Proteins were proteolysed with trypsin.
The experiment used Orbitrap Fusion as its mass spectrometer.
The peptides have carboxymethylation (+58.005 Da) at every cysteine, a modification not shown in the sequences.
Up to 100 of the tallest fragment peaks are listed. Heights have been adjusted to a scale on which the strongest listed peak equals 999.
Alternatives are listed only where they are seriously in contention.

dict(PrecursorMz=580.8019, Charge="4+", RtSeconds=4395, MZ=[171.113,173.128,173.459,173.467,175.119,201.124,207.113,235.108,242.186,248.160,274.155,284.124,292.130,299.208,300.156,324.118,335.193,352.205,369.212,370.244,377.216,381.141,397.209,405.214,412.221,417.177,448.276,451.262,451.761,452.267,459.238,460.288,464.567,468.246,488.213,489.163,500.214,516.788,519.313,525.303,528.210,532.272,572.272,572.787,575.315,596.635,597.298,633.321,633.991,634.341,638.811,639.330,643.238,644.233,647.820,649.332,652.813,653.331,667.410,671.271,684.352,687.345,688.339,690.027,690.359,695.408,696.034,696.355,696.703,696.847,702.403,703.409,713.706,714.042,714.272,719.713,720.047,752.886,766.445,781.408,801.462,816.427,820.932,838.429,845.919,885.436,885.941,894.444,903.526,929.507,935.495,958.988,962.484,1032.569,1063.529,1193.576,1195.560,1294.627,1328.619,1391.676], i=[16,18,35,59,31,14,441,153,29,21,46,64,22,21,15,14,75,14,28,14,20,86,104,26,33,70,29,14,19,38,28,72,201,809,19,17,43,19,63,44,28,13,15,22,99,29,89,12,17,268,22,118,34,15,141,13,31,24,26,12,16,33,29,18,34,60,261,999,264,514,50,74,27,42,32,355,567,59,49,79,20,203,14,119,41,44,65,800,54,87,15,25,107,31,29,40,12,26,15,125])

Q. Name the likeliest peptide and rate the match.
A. YAGLKPGELPTCESLKDTIAR - 0.99

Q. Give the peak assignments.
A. 894.444 -> y16^2, 720.047 -> y20^3 isotope, 207.113 -> a2, 719.713 -> y20^3, 696.034 -> y19^3, 816.427 -> b8, 464.567 -> y12^3, 235.108 -> b2, 647.820 -> y11^2, 1391.676 -> y12, 639.330 -> y17^3, 397.209 -> int(PGEL), 575.315 -> y5, 597.298 -> y10^2, 929.507 -> b9, 335.193 -> b7-H2O^2, 703.409 -> y6, 460.288 -> y4, 885.941 -> y16-NH3^2, 284.124 -> int(PGE), 752.886 -> y13^2, 903.526 -> y8, 885.436 -> y16-H2O^2, 845.919 -> y15^2, 1193.576 -> y10, 452.267 -> y8^2, 412.221 -> int(KPGE), 687.345 -> y12-H2O^2, 175.119 -> y1, 1032.569 -> y9, 596.635 -> y16^3, 242.186 -> int(LK), 1294.627 -> y11, 405.214 -> b4, 292.130 -> b3, 638.811 -> y11-H2O^2, 299.208 -> int(GLK), 377.216 -> a4, 516.788 -> y9^2, 173.128 -> int(SL-CO), 489.163 -> int(PTCE), 171.113 -> int(GL), 300.156 -> int(GEL), 352.205 -> y6^2, 370.244 -> int(AGLK), 201.124 -> int(SL)

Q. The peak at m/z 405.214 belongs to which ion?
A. m/z 405.214 is b4: the first 4 residues (YAGL), charge 1+.

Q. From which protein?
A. Phosphoglycerate mutase (PGAM2, B5KJG2), residues 142 to 162 (not unique: other genes encoding it, 1).

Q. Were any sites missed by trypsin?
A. 1: after K16.

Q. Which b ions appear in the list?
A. b2, b3, b4, b8 and b9.